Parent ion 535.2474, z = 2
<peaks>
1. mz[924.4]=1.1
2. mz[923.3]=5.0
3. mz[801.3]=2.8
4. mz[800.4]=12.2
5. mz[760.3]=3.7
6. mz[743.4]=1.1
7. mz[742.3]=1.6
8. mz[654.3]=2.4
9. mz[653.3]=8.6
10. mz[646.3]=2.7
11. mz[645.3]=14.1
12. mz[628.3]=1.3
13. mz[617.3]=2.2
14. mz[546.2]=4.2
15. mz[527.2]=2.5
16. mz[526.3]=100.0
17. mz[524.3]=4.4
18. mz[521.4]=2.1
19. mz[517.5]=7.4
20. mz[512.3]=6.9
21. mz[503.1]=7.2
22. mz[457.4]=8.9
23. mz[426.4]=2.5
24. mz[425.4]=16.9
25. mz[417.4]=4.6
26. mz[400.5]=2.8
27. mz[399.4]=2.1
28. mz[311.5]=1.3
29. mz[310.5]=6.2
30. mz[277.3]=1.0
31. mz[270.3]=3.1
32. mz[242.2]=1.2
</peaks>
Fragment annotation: 425.4 -> y3+; 524.3 -> y4+; 653.3 -> y5+; 800.4 -> y6+; 457.4 -> y7++; 270.3 -> b2+; 546.2 -> b4+; 645.3 -> b5+; 760.3 -> b6+; 923.3 -> b7+; 742.3 -> b6-H2O+; 242.2 -> a2+; 617.3 -> a5+; 526.3 -> p-H2O++; 426.4 -> y3+ isotope; 646.3 -> b5+ isotope; 654.3 -> y5+ isotope; 801.3 -> y6+ isotope; 924.4 -> b7+ isotope
Top candidate: [Formyl]-QIM[Oxidation]EVDYK
Confidence: good, 90%
Runners-up: nothing close
Modified residues: formylation on the N-terminus and oxidation on M3
Explained intensity: 81%
Protein: NAD(P)H-quinone oxidoreductase chain 5 (ndhF, Q55429)
Location: 625-632
Species: Synechocystis sp.
Observed mass: 1068.480 Da
Residues whose order the peaks leave open: none

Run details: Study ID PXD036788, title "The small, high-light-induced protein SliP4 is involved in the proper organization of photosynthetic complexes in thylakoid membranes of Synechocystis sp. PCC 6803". The sample material stems from Synechocystis sp. PCC 6803. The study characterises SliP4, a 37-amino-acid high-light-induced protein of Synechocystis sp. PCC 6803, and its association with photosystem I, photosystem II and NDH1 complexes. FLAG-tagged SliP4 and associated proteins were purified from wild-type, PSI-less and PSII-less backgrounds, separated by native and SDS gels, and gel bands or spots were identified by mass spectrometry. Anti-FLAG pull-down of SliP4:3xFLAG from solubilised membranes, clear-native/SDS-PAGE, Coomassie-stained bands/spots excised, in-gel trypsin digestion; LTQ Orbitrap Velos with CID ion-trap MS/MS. Protease: trypsin. Mass spectrometer used: LTQ Orbitrap Velos. The fragment scans are low resolution (about ±0.5 m/z).